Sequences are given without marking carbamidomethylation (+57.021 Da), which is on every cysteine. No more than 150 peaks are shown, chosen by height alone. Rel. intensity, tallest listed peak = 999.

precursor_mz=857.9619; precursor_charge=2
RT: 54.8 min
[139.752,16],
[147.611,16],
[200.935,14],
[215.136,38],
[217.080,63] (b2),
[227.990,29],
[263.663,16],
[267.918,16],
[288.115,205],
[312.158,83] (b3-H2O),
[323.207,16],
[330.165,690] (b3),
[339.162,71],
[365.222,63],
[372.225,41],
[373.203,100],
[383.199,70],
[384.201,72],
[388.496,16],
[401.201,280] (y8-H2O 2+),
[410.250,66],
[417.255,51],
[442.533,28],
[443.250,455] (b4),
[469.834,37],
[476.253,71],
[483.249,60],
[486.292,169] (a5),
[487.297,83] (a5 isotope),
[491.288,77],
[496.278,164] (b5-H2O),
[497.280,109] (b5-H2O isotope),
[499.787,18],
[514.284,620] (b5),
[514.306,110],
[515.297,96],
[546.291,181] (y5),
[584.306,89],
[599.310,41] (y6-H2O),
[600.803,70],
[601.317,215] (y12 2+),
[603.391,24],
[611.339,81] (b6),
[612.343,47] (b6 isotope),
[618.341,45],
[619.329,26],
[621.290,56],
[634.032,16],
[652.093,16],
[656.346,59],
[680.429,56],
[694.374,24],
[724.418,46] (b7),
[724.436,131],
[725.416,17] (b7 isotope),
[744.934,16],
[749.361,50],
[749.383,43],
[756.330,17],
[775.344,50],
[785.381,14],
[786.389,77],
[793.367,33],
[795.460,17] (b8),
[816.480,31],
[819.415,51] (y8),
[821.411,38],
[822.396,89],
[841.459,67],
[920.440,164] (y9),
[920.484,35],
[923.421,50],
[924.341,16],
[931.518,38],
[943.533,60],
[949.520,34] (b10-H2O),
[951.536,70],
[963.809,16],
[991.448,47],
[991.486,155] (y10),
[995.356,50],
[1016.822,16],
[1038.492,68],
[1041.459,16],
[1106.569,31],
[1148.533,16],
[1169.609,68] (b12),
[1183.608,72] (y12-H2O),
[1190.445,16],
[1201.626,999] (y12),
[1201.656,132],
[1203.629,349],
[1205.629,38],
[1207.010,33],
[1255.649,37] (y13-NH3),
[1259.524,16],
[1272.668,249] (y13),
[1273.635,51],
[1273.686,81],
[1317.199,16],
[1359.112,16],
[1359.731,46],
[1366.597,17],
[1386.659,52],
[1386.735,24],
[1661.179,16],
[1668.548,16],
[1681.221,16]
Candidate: DTLLAPLATAMAEAQAK
Match confidence: 90%
PTMs: none
Chemical formula: C74H127N19O25S
Monoisotopic mass: 1713.8971 Da
Cleavages seen: 9 of 16
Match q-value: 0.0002
Organism: Caulobacter vibrioides
Measured neutral mass: 1713.909 Da

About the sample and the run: This one is from Caulobacter vibrioides NA1000. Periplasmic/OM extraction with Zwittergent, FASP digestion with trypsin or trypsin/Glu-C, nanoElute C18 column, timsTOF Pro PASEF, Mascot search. Conditions of this sample: strain: NA1000; medium: PYE. The proteins were cleaved with trypsin. The peptides were measured on timsTOF Pro.